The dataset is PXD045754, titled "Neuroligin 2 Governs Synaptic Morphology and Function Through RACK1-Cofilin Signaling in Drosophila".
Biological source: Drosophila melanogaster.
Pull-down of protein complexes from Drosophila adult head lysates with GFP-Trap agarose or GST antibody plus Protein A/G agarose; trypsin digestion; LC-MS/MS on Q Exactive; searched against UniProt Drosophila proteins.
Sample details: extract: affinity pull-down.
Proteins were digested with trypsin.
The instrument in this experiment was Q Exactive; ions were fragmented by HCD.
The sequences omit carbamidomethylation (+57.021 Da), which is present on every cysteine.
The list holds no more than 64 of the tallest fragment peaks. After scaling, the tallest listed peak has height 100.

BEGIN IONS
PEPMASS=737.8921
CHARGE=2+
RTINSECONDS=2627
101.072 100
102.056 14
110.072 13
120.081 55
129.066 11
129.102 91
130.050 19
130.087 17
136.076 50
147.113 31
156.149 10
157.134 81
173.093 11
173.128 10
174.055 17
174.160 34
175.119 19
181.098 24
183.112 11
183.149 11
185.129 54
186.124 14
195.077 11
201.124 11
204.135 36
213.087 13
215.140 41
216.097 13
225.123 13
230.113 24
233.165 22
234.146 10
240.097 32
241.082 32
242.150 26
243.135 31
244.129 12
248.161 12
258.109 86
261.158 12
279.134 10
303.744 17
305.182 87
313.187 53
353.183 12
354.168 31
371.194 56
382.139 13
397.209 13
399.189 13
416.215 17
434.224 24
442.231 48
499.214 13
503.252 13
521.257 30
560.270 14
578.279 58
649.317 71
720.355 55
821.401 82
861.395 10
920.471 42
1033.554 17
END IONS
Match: ALQELVTAAGSETGK
Match probability: 99%
PTMs: none; Monoisotopic mass: 1473.7675 Da; Matched intensity: 75%; Bond coverage: 13 of 14; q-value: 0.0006; Protein match: Ryanodine receptor (RyR, Q24498); Position in protein: 74-88; Order not shown by the fragments: A1-L2
Matched peaks:
- 101.072: immonium Q
- 102.056: immonium E
- 129.066: AG internal
- 129.102: y1-H2O
- 130.087: y1-NH3
- 147.113: y1
- 157.134: a2
- 173.093: TA internal
- 173.128: VT-CO internal
- 183.112: VT-H2O internal
- 185.129: b2
- 186.124: y2-H2O
- 201.124: VT internal
- 204.135: y2
- 215.140: EL-CO internal
- 216.097: AGS internal
- 225.123: EL-H2O internal
- 230.113: QE-CO internal
- 240.097: QE-H2O internal
- 242.150: LQ internal
- 243.135: EL internal
- 244.129: TAA internal
- 258.109: QE internal
- 305.182: y3
- 313.187: b3
- 353.183: LQE-H2O internal
- 371.194: LQE internal
- 416.215: y4-H2O
- 434.224: y4
- 442.231: b4
- 503.252: y5-H2O
- 521.257: y5
- 560.270: y6-H2O
- 578.279: y6
- 649.317: y7
- 720.355: y8
- 821.401: y9
- 920.471: y10
- 1033.554: y11